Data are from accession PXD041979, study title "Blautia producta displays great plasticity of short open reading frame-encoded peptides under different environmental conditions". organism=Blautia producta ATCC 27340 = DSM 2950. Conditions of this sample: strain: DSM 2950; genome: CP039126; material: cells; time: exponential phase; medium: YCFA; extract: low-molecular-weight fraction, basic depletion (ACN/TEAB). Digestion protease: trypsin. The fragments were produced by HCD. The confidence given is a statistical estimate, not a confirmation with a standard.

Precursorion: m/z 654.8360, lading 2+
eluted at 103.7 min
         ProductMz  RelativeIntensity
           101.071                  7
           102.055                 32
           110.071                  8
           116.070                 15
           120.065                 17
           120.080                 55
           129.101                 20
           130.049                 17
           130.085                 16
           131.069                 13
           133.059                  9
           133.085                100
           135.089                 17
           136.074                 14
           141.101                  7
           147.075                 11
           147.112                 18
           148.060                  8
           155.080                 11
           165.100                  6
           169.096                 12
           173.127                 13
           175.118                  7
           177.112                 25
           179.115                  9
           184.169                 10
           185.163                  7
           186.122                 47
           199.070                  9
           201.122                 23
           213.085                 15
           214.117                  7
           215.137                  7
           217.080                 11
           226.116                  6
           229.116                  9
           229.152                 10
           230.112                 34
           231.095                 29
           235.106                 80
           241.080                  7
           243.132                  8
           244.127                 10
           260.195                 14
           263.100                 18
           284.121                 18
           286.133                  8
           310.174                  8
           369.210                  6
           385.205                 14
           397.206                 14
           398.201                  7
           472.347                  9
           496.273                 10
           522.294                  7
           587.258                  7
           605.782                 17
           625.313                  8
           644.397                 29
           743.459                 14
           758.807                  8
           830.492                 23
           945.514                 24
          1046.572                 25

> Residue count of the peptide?
Residues: 12.

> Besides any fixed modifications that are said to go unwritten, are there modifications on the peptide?
Modifications to report: none.

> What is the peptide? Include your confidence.
1. DFTDSVGDLVIK, probability 99%

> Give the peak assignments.
immonium F 120.080; y1-H2O 129.101; y1-NH3 130.085; y1 147.112; internal SVG-H2O 226.116; a2 235.106; internal SVG 244.127; y2 260.195; b2 263.100; internal VGDL 385.205; y4 472.347; y6 644.397; y7 743.459; y8 830.492; y9 945.514; y10 1046.572